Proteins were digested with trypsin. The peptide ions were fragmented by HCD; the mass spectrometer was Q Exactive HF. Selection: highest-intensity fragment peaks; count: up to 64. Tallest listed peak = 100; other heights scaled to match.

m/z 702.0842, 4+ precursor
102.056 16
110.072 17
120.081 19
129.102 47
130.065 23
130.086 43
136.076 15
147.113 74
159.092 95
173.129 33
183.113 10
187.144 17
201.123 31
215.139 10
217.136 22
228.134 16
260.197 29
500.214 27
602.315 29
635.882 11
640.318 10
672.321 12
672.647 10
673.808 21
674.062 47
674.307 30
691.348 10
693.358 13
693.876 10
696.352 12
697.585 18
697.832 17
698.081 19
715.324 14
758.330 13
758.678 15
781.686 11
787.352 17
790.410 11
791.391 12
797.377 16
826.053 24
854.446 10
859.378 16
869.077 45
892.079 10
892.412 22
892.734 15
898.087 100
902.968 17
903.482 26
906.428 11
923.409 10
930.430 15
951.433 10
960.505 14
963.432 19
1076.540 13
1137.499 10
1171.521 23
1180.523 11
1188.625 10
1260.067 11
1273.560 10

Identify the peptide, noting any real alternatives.
1) LSESHRLHQFFRDMDDEESWIK 99%

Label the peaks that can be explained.
102.056  Imm-E
110.072  Imm-H
120.081  Imm-F
129.102  y1-H2O
130.086  y1-NH3
147.113  y1
159.092  Imm-W
173.129  a2
183.113  b2-H2O
201.123  b2
260.197  y2
673.808  y21 4+
674.062  y21 4+ isotope
674.307  y21 4+ 2nd isotope
697.585  p-H2O 4+
697.832  p-NH3 4+
698.081  p-NH3 4+ isotope
715.324  b17 3+
758.330  b18 3+
787.352  b19 3+
791.391  y6
826.053  y19 3+
859.378  y13 2+
869.077  y20 3+
898.087  y21 3+
906.428  y7
923.409  y14 2+
960.505  b8
1171.521  b19-H2O 2+
1180.523  b19 2+
1273.560  b20 2+